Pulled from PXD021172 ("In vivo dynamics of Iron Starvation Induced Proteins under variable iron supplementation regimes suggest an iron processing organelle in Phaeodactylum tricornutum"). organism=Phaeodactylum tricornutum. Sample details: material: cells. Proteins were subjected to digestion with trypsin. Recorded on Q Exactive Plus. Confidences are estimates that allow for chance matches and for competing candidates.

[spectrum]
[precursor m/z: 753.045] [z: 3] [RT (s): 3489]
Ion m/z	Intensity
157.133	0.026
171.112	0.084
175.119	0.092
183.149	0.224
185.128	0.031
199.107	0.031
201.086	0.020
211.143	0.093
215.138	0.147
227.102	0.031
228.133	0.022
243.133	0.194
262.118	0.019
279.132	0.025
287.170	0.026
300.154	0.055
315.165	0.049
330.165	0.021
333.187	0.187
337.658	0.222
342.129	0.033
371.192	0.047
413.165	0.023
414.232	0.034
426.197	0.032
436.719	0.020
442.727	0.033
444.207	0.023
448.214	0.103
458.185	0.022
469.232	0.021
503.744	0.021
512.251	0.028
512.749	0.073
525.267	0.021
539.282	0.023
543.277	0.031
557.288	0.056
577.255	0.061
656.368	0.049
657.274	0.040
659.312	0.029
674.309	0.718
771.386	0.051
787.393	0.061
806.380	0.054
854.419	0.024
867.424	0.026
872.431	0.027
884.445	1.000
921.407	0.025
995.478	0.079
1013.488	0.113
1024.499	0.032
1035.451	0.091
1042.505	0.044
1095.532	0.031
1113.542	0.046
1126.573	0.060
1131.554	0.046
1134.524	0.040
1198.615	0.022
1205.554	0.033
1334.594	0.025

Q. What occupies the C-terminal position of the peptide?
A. Arginine, written R.

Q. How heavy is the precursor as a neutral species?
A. The m/z less the proton mass (1.00728), all multiplied by 3, is 2256.113 Da.

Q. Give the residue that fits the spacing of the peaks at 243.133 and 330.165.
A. The step is 87.032; serine (S) has residue mass 87.032 and matches it.

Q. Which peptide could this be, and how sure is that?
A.
1. LESGGLVDTTSALEPLPEDASR 0.99

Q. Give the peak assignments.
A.
884.445,y8
674.309,y6
183.149,internal PL-CO
337.658,y6²⁺
243.133,b2
333.187,y3
215.138,a2
1013.488,y9
448.214,y4
211.143,internal PL
175.119,y1
171.112,internal GL
995.478,y9-H2O
577.255,y5
787.393,y7
1126.573,y10
557.288,b6
771.386,b8
315.165,internal SGGL
1113.542,b12-H2O
1131.554,b12
1042.505,b11-H2O
342.129,internal PED
442.727,y8²⁺
426.197,b5-H2O
185.128,internal AL
227.102,internal EP
199.107,internal EP-CO
872.431,b9
157.133,internal AL-CO
867.424,y8-NH3
854.419,b9-H2O
413.165,internal PEDA
444.207,b5
539.282,b6-H2O
228.133,internal GGL
330.165,b3

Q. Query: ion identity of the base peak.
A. You are looking at y8 at m/z 884.445, which corresponds to the last 8 residues (PLPEDASR), charge 1+.

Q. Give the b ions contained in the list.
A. b2, b3, b5, b6, b8, b9 and b12.

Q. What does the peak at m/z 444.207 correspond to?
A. The ion b5 gives the peak at m/z 444.207; it corresponds to the first 5 residues (LESGG), charge 1+.

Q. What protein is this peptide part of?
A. Uncharacterized protein (PHATRDRAFT_44659, B7FUU4), residues 114 to 135.